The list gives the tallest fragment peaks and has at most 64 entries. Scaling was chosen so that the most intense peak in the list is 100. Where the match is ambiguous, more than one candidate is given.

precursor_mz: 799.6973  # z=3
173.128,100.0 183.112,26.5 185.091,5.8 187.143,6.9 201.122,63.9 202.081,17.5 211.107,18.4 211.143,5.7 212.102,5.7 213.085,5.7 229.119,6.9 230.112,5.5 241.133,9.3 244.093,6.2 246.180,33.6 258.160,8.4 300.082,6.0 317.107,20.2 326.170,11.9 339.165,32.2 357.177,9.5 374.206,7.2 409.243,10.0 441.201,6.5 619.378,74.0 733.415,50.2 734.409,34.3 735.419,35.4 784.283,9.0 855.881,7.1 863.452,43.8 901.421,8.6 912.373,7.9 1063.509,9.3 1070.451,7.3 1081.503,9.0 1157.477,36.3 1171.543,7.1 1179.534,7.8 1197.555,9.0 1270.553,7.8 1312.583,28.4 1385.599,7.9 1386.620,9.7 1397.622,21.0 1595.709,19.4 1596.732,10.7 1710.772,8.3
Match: EVQTTQDPLDISASKTEEC[Methylthio]EK
P(correct): 99%
Alternatives: n/a
Modifications: methylthio (MMTS) blocking on C19; Precursor error: -0.9 ppm; Intensity explained: 30%; Measured neutral mass: 2396.070 Da
Assignments:
201.122: a(2)
211.107: b(2)-H2O
229.119: b(2)
326.170: int. DPL
339.165: b(3)-H2O
357.177: b(3)
374.206: int. SASK
441.201: b(4)-NH3
784.283: y(6)
855.881: y(15)++
912.373: y(7)
1070.451: y(9)
1157.477: y(10)
1270.553: y(11)
1385.599: y(12)
1595.709: y(14)
1710.772: y(15)

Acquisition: The sample material stems from Saccharomyces cerevisiae. Experimental condition: material: whole cell lysate, affinity pulldown eluate; medium: YPD; time: mid-exponential phase. Enzyme used for proteolysis: trypsin. Tandem mass spectra were obtained on Q Exactive.